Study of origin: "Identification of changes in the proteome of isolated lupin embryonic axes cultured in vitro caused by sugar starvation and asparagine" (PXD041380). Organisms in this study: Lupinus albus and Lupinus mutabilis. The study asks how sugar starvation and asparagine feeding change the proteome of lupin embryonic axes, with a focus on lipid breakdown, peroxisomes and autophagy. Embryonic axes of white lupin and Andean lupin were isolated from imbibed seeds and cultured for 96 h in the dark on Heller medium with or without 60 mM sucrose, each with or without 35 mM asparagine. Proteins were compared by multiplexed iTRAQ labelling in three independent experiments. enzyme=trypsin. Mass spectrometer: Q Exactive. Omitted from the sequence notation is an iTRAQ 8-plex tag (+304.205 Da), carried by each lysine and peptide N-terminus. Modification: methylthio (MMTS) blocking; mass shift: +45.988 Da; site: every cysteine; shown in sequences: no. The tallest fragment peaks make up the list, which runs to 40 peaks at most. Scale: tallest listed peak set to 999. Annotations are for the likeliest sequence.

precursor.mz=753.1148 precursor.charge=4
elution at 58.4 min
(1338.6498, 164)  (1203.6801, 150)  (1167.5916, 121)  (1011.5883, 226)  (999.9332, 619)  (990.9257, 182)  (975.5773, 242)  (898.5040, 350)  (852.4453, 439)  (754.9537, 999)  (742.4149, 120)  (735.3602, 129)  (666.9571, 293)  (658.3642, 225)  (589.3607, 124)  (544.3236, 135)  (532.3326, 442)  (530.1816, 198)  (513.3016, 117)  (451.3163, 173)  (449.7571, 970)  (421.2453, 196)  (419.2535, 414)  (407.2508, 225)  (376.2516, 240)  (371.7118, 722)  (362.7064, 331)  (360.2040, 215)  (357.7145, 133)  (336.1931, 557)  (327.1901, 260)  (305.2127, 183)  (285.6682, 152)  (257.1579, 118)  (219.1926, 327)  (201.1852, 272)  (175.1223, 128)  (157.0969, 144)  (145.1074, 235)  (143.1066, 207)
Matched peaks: 175.1223 [y1] | 360.2040 [y4] | 544.3236 [y6] | 658.3642 [y7] | 852.4453 [y9] | 1167.5916 [y12] | 1338.6498 [y14] | 735.3602 [y15 2+] | 999.9332 [y20 2+] | 666.9571 [y20 3+] | 376.2516 [b1] | 513.3016 [b2] | 257.1579 [b2 2+] | 285.6682 [b3 2+] | 336.1931 [b4 2+] | 742.4149 [b5] | 371.7118 [b5 2+] | 421.2453 [b6 2+] | 898.5040 [b7] | 449.7571 [b7 2+] | 1011.5883 [b8] | 990.9257 [y20-H2O 2+] | 327.1901 [b4-H2O 2+] | 362.7064 [b5-H2O 2+] | 157.0969 [VG internal] | 305.2127 [whole tag]
Rank 1: AHGTAVGLPSDDDMGNSEVGHNALGAGR (99%)
Molecular formula: C116[13C]7H197N40[15N]O45S
Mass error: -0.4 ppm
Share of listed intensity explained: 64%
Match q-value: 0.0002
Measured neutral mass: 3008.430 Da
Residues the ladder does not order: P9-D13, G15-N16, S17-V19, G20-H21, A23-L24, G25-G27